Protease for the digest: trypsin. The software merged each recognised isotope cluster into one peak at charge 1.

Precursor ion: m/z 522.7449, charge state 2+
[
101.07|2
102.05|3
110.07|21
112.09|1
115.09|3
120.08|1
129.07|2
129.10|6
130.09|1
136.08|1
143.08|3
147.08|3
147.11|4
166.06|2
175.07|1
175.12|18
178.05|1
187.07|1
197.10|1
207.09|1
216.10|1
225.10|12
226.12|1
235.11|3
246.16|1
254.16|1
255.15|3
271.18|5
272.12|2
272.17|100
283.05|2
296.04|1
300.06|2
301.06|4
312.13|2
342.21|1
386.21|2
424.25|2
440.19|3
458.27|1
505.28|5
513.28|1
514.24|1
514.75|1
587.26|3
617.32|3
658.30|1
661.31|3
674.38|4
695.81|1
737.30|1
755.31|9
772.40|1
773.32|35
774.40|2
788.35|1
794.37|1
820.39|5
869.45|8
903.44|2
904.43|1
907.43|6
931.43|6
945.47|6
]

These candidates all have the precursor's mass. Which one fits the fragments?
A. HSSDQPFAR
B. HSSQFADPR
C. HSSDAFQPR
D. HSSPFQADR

Answer B: HSSQFADPR.

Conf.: confident
Fragment assignments: 272.17 (y2), 773.32 (b7), 110.07 (imm H), 175.12 (y1), 225.10 (b2), 755.31 (b7-H2O), 907.43 (y8), 820.39 (y7), 587.26 (b5), 147.08 (int. SS-CO), 440.19 (b4), 255.15 (y2-NH3), 101.07 (imm Q), 312.13 (b3), 112.09 (imm R-NH3), 207.09 (b2-H2O), 658.30 (b6), 254.16 (y2-H2O), 197.10 (a2), 175.07 (int. SS), 120.08 (imm F), 187.07 (int. AD), 216.10 (int. SQ), 514.24 (p-NH3++)